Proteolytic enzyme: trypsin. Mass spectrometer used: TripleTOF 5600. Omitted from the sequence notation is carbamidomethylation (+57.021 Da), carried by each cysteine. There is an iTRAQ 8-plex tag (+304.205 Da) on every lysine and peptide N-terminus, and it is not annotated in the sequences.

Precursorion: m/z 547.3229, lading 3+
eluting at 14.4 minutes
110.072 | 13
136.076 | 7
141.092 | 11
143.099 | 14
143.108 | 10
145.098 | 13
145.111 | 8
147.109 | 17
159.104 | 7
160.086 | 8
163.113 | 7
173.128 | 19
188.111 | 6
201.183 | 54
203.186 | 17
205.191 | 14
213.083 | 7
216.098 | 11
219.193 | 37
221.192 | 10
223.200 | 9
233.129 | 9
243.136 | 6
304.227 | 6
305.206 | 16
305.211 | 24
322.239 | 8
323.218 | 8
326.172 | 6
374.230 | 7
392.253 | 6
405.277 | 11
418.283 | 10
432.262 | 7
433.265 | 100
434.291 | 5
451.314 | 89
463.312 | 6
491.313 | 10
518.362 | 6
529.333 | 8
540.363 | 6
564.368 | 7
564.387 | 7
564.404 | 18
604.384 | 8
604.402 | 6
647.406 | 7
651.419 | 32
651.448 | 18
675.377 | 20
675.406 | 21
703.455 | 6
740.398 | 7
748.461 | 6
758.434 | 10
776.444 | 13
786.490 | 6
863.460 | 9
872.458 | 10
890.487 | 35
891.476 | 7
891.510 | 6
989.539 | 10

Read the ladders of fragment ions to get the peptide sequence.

The neutral mass calculated from the precursor m/z 547.3229 and charge 3+ is 1638.947 Da.

y series from the C-terminal end, starting value H2O + H+ (19.018):
y1 451.314: +432.296 = K(+304.21)
y2 564.404: +113.090 = L/I
y3 651.448: +87.044 = S
End of the y ladder to MH+: 988.51 = a gap (residues unknown)

b series (read from the N-terminus; start 1.007, a proton):
b1 433.265: +432.258 = Q with the terminal +304.21
b3 675.406: +242.141 = a gap (could be E + L/I, in either order)
b4 776.444: +101.038 = T
b5 890.487: +114.043 = N
b6 989.539: +99.052 = V
From the end of the b ladder to the whole peptide (MH+, less water): 632.40 = a gap (residues unknown)

Putting the steps together: Q<gap 242.141>TNVSLK. This is not a full sequence. Any L could be I.

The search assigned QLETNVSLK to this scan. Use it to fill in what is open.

- LE: calculated 242.127, observed 242.141
Total: 1638.977 Da calculated, 1638.947 Da from the precursor.

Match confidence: high
Peak assignments: 451.314 = y1, 564.404 = y2, 651.448 = y3, 604.384 = y8++, 433.265 = b1, 675.406 = b3, 776.444 = b4, 890.487 = b5, 989.539 = b6, 434.291 = y1-NH3, 529.333 = b2-NH3, 758.434 = b4-H2O, 872.458 = b5-H2O, 405.277 = a1, 518.362 = a2, 647.406 = a3, 216.098 = internal TN, 243.136 = internal LE, 305.211 = tag ion, 891.476 = b5 M+1